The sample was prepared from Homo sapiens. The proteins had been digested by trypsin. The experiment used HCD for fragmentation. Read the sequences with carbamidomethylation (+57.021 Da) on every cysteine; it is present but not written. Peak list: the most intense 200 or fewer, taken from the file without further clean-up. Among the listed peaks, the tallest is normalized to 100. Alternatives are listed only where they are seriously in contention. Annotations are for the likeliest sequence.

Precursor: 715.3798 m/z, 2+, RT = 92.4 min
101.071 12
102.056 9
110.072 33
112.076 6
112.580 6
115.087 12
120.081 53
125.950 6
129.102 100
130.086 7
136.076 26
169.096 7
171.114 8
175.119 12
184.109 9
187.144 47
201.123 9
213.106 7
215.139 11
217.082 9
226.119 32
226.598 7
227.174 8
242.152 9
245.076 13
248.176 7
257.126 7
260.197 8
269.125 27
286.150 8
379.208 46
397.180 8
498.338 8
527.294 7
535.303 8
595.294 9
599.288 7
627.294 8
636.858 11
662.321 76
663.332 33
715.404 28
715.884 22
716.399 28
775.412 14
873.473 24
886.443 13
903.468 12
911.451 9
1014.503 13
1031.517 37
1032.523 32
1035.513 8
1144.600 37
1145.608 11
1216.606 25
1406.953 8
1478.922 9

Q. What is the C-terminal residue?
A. It is arginine (R).

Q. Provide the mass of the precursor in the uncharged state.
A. 1428.745 Da, obtained as 2 × (m/z − 1.00728).

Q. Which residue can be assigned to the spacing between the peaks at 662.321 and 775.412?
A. The gap amounts to 113.091; the matching residue is leucine or isoleucine (L/I) at residue mass 113.084.

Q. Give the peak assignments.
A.
101.071 → imm(Q)
120.081 → imm(F)
169.096 → int. PA
175.119 → y1
242.152 → int. LQ
257.126 → int. QQ
269.125 → b2-17
286.150 → b2
379.208 → y3
527.294 → b4
636.858 → y11(2+)
662.321 → y6
775.412 → y7
886.443 → y8-17
903.468 → y8
1014.503 → y9-17
1031.517 → y9
1032.523 → y9+i
1144.600 → y10
1145.608 → y10+i

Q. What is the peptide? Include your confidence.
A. [Carbamyl]-NKLQQLPADFGR
Reliability: confident, 99%

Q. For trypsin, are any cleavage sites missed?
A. 1 missed, following K2.

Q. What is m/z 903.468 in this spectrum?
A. The ion observed at m/z 903.468 is y8. It represents the last 8 residues (QLPADFGR), charge 1+.

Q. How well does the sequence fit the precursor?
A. From the calculated m/z, 715.3810, an error of -1.6 ppm follows.

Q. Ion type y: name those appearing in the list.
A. y1, y3, y6, y7, y8, y9, y10 and y11.